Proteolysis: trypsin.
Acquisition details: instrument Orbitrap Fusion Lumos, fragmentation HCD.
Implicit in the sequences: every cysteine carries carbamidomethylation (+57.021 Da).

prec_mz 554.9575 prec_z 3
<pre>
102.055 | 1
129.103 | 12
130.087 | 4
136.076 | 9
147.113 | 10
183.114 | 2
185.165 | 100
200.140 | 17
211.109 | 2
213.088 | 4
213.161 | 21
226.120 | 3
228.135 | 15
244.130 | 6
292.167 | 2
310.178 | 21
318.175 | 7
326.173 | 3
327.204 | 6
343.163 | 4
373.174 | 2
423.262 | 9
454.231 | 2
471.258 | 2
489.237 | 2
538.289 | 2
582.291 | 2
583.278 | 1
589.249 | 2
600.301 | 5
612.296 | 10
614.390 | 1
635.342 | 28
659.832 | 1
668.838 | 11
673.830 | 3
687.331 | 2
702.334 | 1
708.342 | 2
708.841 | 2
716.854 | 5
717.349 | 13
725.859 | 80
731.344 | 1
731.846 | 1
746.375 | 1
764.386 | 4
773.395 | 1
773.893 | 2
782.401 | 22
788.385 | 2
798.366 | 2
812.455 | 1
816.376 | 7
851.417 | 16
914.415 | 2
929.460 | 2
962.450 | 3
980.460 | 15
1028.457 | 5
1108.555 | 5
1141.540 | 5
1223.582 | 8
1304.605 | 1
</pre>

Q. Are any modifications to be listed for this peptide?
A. No, nothing to report.

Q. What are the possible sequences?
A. VINLDKESEPDIYK - 0.99

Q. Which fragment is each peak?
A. 147.11 y(1); 310.18 y(2); 423.26 y(3); 538.29 y(4); 635.34 y(5); 318.18 y(5)++; 764.39 y(6); 851.42 y(7); 980.46 y(8); 1108.56 y(9); 1223.58 y(10); 612.30 y(10)++; 668.84 y(11)++; 725.86 y(12)++; 782.40 y(13)++; 213.16 b(2); 327.20 b(3); 812.46 b(7); 129.10 y(1)-H2O; 130.09 y(1)-NH3; 292.17 y(2)-H2O; 746.38 y(6)-H2O; 962.45 y(8)-H2O; 659.83 y(11)-H2O++; 716.85 y(12)-H2O++; 717.35 y(12)-NH3++; 773.40 y(13)-H2O++; 773.89 y(13)-NH3++; 185.17 a(2); 200.14 int(IN-CO); 213.09 int(PD); 228.14 int(IN); 244.13 int(DK); 326.17 int(PDI); 343.16 int(NLD); 373.17 int(DKE); 471.26 int(NLDK); 489.24 int(PDIY); 102.06 imm. E; 136.08 imm. Y

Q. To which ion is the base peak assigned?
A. The ion a(2) accounts for m/z 185.165: the first 2 residues (VI), charge 1+, minus CO.

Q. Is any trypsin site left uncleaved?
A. 1, located after K6.

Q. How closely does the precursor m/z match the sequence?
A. The calculated m/z comes out at 554.9577, for an error of -0.3 ppm.

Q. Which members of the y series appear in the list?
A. y1, y2, y3, y4, y5, y6, y7, y8, y9, y10, y11, y12 and y13.